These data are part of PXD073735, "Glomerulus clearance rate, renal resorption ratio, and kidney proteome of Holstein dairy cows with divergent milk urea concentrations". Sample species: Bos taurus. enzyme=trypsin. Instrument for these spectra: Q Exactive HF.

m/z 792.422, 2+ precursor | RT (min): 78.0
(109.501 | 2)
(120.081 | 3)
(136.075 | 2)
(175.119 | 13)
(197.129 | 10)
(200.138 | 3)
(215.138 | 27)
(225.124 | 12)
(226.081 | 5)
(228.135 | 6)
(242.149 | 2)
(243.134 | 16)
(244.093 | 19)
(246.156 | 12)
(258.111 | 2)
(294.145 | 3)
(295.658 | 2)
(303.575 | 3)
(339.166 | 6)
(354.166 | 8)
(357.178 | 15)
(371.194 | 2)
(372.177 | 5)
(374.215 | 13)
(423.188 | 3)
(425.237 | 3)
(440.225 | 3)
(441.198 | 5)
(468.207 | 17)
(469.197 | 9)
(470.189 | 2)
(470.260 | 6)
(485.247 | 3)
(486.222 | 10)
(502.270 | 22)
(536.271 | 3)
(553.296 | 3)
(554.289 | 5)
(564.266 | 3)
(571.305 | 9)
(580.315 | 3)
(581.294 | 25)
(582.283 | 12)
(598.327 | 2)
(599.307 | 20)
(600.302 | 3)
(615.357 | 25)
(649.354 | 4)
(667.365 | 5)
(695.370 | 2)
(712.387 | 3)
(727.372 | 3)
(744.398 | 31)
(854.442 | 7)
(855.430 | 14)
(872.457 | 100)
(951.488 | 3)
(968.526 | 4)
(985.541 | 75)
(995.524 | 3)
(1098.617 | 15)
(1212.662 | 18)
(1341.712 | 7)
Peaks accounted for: 175.119 [y1+], 246.156 [y2+], 374.215 [y3+], 502.270 [y4+], 615.357 [y5+], 744.398 [y6+], 872.457 [y7+], 985.541 [y8+], 1098.617 [y9+], 1212.662 [y10+], 1341.712 [y11+], 243.134 [b2+], 372.177 [b3+], 486.222 [b4+], 599.307 [b5+], 712.387 [b6+], 485.247 [y4-NH3+], 598.327 [y5-NH3+], 727.372 [y6-NH3+], 854.442 [y7-H2O+], 855.430 [y7-NH3+], 225.124 [b2-H2O+], 354.166 [b3-H2O+], 468.207 [b4-H2O+], 469.197 [b4-NH3+], 581.294 [b5-H2O+], 215.138 [a2+], 571.305 [a5+], 200.138 [int(NL-CO)], 228.135 [int(NL)], 242.149 [int(IQ)], 244.093 [int(Q(deam)N)], 357.178 [int(LQ(deam)N)], 371.194 [int(IQE)], 470.260 [int(LQ(deam)NL)]
Top hit: ELQ(deam)NLIQELQQAR
P(correct): 99%
Mods: deamidation on Q3; Formula: C67H114N20O24; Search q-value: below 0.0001; From protein: Calbindin (CALB1, P04467); Protein positions: 35-47; Order not fixed by the main ion series: E1-L2